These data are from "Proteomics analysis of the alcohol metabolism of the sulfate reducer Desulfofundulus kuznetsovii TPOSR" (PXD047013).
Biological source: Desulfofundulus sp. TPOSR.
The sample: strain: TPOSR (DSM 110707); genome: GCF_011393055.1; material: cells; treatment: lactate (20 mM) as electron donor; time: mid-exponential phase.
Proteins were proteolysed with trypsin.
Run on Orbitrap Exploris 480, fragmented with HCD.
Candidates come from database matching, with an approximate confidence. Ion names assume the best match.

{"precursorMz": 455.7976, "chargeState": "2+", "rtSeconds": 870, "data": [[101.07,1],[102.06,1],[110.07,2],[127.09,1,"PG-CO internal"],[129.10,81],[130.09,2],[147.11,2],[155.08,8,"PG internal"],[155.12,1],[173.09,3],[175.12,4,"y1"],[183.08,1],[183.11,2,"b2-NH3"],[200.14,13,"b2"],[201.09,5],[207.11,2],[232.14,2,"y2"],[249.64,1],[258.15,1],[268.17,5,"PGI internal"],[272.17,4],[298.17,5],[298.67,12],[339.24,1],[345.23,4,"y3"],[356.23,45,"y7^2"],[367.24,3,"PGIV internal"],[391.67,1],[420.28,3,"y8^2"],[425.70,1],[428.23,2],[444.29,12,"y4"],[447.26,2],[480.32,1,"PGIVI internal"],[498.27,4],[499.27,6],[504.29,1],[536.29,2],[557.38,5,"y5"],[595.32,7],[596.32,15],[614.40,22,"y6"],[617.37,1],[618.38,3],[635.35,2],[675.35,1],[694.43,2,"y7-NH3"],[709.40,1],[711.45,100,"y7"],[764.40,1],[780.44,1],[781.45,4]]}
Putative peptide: AKPGIVIGR
How sure: 99%
Mods: none
Mass error: +5.1 ppm
Explained intensity: 56%
Bonds covered: 8 of 8